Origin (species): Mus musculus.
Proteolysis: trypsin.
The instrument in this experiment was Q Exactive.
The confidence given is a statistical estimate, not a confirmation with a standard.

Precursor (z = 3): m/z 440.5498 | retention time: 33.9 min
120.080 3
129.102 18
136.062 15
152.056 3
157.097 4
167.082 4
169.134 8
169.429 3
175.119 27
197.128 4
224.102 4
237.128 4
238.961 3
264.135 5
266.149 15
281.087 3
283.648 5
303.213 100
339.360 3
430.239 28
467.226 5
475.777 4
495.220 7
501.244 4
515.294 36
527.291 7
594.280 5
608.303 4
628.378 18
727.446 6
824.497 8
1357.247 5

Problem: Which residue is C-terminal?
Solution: Arginine (R).

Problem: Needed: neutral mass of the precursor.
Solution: 1318.628 Da = 3 × (m/z − 1.00728).

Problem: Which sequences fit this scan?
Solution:
- VGDGS(+79.97)PVLPDKR: confident

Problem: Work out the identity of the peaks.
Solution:
175.12	y1
303.21	y2
515.29	y4
628.38	y5
727.45	y6
824.50	y7
157.10	b2
475.78	y9-98^2
495.22	b6-98
129.10	a2
169.13	internal PV-28
197.13	internal PV

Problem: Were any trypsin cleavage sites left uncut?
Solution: The count is 1, after K11.

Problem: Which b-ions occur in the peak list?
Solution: b2.